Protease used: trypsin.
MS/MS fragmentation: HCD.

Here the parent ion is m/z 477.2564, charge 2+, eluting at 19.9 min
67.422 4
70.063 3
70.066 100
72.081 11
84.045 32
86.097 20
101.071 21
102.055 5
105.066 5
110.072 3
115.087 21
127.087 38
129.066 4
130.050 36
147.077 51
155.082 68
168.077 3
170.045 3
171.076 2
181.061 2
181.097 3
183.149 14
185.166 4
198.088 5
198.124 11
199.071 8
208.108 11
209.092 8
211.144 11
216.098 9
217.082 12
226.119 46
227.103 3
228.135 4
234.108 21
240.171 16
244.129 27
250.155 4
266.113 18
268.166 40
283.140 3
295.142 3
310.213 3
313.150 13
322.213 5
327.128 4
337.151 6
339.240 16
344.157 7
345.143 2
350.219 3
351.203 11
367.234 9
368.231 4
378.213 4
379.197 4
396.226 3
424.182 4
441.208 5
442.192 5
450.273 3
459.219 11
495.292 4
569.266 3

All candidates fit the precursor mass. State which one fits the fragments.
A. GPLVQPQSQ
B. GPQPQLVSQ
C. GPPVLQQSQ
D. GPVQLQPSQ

Option A. Tally of matched b and y ions: 7 for A, 4 for B, 4 for C and 5 for D.

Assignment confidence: confident, 99%
Interpreted peaks: 147.08 y1; 234.11 y2; 459.22 y4; 155.08 b2; 268.17 b3; 367.23 b4; 495.29 b5; 129.07 y1-H2O; 130.05 y1-NH3; 216.10 y2-H2O; 217.08 y2-NH3; 344.16 y3-H2O; 345.14 y3-NH3; 441.21 y4-H2O; 442.19 y4-NH3; 569.27 y5-H2O; 250.16 b3-H2O; 127.09 a2; 240.17 a3; 339.24 a4; 183.15 int(PL-CO); 198.12 int(QP-CO); 211.14 int(PL); 226.12 int(QP); 228.14 int(VQ); 295.14 int(PQS-H2O); 310.21 int(PLV); 313.15 int(PQS); 70.07 P immonium; 72.08 V immonium; 84.05 Q-NH3 immonium; 86.10 L/I immonium; 101.07 Q immonium